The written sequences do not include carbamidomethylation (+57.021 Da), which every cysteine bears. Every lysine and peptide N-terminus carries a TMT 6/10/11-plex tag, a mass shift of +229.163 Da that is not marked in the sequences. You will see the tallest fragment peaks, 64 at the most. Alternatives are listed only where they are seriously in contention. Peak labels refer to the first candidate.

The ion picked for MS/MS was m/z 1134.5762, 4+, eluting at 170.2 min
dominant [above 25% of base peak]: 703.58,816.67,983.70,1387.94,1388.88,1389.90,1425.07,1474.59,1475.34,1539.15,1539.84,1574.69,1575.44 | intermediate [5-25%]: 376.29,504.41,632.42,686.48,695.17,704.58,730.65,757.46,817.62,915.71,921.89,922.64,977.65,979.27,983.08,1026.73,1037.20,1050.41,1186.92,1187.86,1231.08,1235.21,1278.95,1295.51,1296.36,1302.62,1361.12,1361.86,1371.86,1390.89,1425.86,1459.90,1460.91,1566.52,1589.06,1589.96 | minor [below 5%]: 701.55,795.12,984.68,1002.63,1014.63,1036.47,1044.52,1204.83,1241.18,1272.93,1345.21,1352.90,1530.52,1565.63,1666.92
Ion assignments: 376.29 = y1, 504.41 = y2, 632.42 = y3, 686.48 = y4-17 or b11^2+, 695.17 = y11^2+, 701.55 = b5, 703.58 = y4, 704.58 = y4 13C, 730.65 = y12^2+, 795.12 = y13^2+, 816.67 = y5, 817.62 = y5 13C, 915.71 = y6, 921.89 = b13^2+, 979.27 = b14^2+, 1002.63 = y7, 1204.83 = y9, 1295.51 = b20^2+, 1361.12 = b21^2+, 1388.88 = y11, 1389.90 = y11 13C, 1425.07 = b22^2+, 1459.90 = y12, 1460.91 = y12 13C, 1474.59 = b23^2+, 1539.15 = b24^2+, 1574.69 = b25^2+, 1589.06 = y13, 1589.96 = y13 13C
Best candidate: VDTGVILEEGELKDDGEDSEMQVEAPSDSSVIAQQK
Confidence in the match: very high
Alternative assignments: none found
Chemical formula: C183[13C]12H319N44[15N]3O73S
Precursor mass error: +0.6 ppm
Bond coverage: 17 of 35
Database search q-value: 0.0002
Residues whose order the peaks leave open: V1-V5, I6-K13, D15-E20, P26-S27, D28-S29

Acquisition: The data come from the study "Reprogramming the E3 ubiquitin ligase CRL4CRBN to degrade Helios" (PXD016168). Taxonomy: Homo sapiens. Sample details: run type: fraction series; strain: Jurkat; material: cells; health: T-cell acute lymphoblastic leukemia cell line; time: 4 hours; tmt channels: vehicle (DMSO) x3, ALV1 1 µM, ALV2 1 µM; fraction: 18. For digestion, trypsin was used. Fragment spectra were generated by CID and measured on Orbitrap Fusion Lumos. Fragment m/z values are accurate only to about 0.5.